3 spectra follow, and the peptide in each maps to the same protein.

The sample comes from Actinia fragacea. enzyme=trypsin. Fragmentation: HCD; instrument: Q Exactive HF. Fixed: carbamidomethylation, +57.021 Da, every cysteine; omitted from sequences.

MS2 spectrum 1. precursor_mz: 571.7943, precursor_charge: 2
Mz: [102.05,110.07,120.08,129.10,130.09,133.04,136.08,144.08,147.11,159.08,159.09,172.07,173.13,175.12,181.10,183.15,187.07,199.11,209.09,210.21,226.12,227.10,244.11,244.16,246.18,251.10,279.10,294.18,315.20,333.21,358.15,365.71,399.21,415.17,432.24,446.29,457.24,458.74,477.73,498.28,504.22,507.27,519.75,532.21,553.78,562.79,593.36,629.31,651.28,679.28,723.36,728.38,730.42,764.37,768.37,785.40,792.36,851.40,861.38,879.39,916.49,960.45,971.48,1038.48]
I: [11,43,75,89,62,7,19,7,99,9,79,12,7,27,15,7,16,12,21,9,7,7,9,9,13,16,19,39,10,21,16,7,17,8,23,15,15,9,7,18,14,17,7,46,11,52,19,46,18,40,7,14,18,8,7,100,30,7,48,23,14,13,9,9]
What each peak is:
ion	m/z
a1+	102.05
imm(H)	110.07
imm(F)	120.08
y1-H2O+	129.10
y1-NH3+	130.09
y1+	147.11
int GE-CO	159.08
int GE	187.07
a2+	199.11
b2-H2O+	209.09
b2+	227.10
y2+	246.18
y3-H2O+	315.20
y3+	333.21
y6++	365.71
y4+	446.29
y8++	458.74
y9++	507.27
b5-H2O+	532.21
p-H2O++	562.79
y5+	593.36
b6-H2O+	679.28
y6+	730.42
b7-H2O+	792.36
b8-H2O+	879.39
y8+	916.49
Putative IDs:
- EPGEHFLSVK (near certain, 99%)
Probable co-eluting peptide: NGWGVMVSHR, 2+, precursor 571.78. Ions: b2+ 172.07, y1+ 175.12, b3+ 358.15, y3+ 399.21, b4+ 415.17, y4+ 498.28, y5+ 629.31, y6+ 728.38, y7+ 785.40, y8+ 971.48

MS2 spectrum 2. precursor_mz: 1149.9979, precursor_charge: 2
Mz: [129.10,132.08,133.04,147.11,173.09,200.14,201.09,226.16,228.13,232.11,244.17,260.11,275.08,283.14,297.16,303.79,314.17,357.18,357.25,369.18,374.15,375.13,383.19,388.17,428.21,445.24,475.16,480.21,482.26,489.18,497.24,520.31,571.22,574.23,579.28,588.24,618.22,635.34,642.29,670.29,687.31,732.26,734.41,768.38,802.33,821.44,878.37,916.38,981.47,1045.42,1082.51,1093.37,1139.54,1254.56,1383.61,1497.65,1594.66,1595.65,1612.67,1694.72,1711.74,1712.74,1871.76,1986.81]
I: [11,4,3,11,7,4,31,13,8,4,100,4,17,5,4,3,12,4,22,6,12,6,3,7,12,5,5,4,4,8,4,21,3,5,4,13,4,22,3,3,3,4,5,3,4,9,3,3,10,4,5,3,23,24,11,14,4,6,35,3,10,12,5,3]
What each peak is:
ion	m/z
y1-H2O+	129.10
imm(C(cam))	133.04
y1+	147.11
a2+	173.09
int IN-CO	200.14
b2+	201.09
y2-H2O+	226.16
int IN	228.13
int CV-CO	232.11
y2+	244.17
int CV	260.11
int NC	275.08
b3+	314.17
int EIN	357.18
y3+	357.25
int NCV	374.15
int CVD	375.13
int INC	388.17
b4+	428.21
int NCVD	489.18
y4+	520.31
b5-NH3+	571.22
b5+	588.24
y5+	635.34
b6-NH3+	670.29
b6+	687.31
y6+	734.41
b7+	802.33
y7+	821.44
b8+	916.38
y8+	981.47
b9+	1045.42
y9+	1082.51
y10+	1139.54
y11+	1254.56
y12+	1383.61
y13+	1497.65
y14-H2O+	1594.66
y14-NH3+	1595.65
y14+	1612.67
y15-NH3+	1694.72
y15+	1711.74
y15+ M+1	1712.74
y16+	1871.76
Putative IDs:
- AEINCVDNEDGTCSVDYLPK (near certain, 99%)

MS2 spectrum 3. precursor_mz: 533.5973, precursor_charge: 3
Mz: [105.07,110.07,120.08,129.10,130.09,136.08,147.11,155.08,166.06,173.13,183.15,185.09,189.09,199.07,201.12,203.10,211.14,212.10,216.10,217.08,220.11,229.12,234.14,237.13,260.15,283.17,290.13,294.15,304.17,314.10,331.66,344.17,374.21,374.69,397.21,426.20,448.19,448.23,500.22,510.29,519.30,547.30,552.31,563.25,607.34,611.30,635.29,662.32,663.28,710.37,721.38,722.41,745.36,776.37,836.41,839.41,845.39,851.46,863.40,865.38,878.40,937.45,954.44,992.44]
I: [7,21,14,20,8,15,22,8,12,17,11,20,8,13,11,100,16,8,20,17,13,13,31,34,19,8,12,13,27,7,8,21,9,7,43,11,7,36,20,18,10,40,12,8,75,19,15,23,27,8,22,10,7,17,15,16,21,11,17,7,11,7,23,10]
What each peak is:
ion	m/z
imm(H)	110.07
y1-H2O+	129.10
y1-NH3+	130.09
imm(Y)	136.08
y1+	147.11
int GP	155.08
int PL-CO	183.15
int DT-CO	189.09
int DT-H2O	199.07
int PL	211.14
int NP	212.10
int DT	217.08
y2+	234.14
b2+	237.13
b3+	294.15
y5++	304.17
b7++	331.66
int PLY	374.21
y3+	397.21
b5+	448.23
y4+	510.29
a6+	519.30
b6+	547.30
y5+	607.34
b7+	662.32
y6+	721.38
b8-H2O+	745.36
y7+	836.41
b9+	878.40
y8+	937.45
b10+	992.44
Putative IDs:
- VHGPGVDTDNPLYSK (near certain, 99%)

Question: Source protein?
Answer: Filamin-A-like (LOC116305872, A0A6P8IWE9, Actinia tenebrosa).